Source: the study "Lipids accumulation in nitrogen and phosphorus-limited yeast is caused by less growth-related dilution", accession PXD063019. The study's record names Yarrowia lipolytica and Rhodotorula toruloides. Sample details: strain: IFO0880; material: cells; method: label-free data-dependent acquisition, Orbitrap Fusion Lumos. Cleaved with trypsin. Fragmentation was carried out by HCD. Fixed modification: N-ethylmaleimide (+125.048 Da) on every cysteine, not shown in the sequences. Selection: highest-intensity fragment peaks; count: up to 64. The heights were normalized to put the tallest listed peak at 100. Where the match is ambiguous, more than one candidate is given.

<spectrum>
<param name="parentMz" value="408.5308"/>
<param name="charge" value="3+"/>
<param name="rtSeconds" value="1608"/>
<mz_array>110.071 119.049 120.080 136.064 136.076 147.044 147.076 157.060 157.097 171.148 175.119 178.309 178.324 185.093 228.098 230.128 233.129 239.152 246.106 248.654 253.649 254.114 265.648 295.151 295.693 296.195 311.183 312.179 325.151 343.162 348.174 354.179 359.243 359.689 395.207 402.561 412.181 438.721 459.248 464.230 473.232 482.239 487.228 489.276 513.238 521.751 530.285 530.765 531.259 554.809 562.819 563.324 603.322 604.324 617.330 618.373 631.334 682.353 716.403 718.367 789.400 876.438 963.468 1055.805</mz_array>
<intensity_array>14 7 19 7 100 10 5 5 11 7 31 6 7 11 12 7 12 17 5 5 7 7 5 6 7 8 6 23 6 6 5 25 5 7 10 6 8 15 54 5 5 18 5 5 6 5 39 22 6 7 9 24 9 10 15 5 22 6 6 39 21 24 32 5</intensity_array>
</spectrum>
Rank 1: YPSSASTAFHR
Match confidence: 99%
Chemical formula: C54H78N16O17
Precursor mass error: -2.1 ppm
Intensity explained: 67%
Bond coverage: 10 of 10
Species: Rhodotorula toruloides
Neutral mass: 1222.571 Da
Fragment matches: imm. Y (136.076), y3 (459.248), y4 (530.285), y6 (718.367), y9 (963.468), y1 (175.119), y10+++ (354.179), y8 (876.438), y2 (312.179), y5 (631.334), y10++ (530.765), y7 (789.400), imm. F (120.080), y9++ (482.239), y8++ (438.721), imm. H (110.071), a2 (233.129), PS-CO internal (157.097), PS internal (185.093), y7++ (395.207), y3++ (230.128), y6++ (359.689), PSSA internal (343.162), y2-NH3 (295.151), y9-H2O++ (473.232), y4++ (265.648)